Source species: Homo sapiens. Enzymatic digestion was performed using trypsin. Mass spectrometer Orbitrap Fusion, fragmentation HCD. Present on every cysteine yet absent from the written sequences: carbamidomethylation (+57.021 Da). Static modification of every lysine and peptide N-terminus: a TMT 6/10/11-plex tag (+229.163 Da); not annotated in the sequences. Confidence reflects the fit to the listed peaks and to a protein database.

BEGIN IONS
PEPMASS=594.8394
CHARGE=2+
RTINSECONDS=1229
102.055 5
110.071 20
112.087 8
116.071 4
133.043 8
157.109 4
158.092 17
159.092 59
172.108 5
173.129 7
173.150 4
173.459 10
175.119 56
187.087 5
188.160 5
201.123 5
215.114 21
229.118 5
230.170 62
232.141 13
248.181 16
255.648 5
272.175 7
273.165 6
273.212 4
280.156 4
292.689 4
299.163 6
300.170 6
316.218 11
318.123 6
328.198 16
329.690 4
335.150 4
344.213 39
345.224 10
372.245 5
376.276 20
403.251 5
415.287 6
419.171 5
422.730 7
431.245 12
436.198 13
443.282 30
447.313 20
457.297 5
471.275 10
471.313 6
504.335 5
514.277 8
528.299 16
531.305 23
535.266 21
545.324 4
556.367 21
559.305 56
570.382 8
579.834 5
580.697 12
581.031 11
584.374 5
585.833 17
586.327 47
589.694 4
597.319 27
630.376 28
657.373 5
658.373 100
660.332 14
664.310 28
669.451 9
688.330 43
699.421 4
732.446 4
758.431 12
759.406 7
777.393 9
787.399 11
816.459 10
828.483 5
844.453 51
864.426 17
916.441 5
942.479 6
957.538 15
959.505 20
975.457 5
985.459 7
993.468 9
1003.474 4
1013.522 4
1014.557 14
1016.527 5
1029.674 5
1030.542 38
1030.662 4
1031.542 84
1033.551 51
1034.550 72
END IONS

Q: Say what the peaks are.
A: [(112.087, "immonium R-NH3"), (157.109, "y1-H2O"), (158.092, "y1-NH3"), (159.092, "immonium W"), (175.119, "y1"), (215.114, "y2-NH3"), (230.170, "whole tag"), (232.141, "y2"), (316.218, "a1"), (328.198, "y3-NH3"), (344.213, "b1"), (345.224, "y3"), (403.251, "a2"), (431.245, "b2"), (514.277, "y4-NH3"), (531.305, "y4"), (559.305, "b3"), (585.833, "parent-H2O++"), (586.327, "parent-NH3++"), (630.376, "y5"), (658.373, "b4"), (758.431, "y6"), (816.459, "a5"), (844.453, "b5"), (957.538, "b6"), (1014.557, "b7")]

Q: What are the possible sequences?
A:
  NSQVWLGR (confident)
Probably mixed in: GPSGCVESLEVTCR/3 at m/z 593.96, with y2 335.150, y3 436.198, b3 471.275, b4 528.299, y4 535.266, y5 664.310, b5 688.330, y6 777.393, b6 787.399, y7 864.426, b7 916.441, y8 993.468, b8 1003.474